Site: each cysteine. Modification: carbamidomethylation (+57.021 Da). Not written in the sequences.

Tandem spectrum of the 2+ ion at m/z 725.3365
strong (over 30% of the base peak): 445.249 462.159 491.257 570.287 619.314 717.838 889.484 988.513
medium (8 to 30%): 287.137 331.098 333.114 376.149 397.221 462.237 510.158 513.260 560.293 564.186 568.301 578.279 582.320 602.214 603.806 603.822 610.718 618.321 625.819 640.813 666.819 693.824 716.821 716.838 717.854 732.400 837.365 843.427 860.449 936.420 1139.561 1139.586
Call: M(+15.99)NAEQQLQSTQR (confidence 90%)
PTMs: oxidation on M1; Formula: C56H96N20O23S; Precursor error: -6.4 ppm; Explained intensity: 22%; Source protein: TRAF3-interacting JNK-activating modulator (TRAF3IP3, Q9Y228); Measured neutral mass: 1448.658 Da; Residues the ladder does not order: M1-E4, S9-R12
Fragment assignments:
* 988.513 = y8
* 462.159 = b4
* 491.257 = y4
* 619.314 = y5
* 732.400 = y6
* 860.449 = y7
* 843.427 = y7-NH3
* 716.821 = precursor-NH3^2

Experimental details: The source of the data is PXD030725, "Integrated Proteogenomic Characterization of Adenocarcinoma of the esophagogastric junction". Species sampled: Homo sapiens. Conditions of this sample: material: esophagogastric junction tissue. Protein digestion was performed with trypsin. Run on autoflex.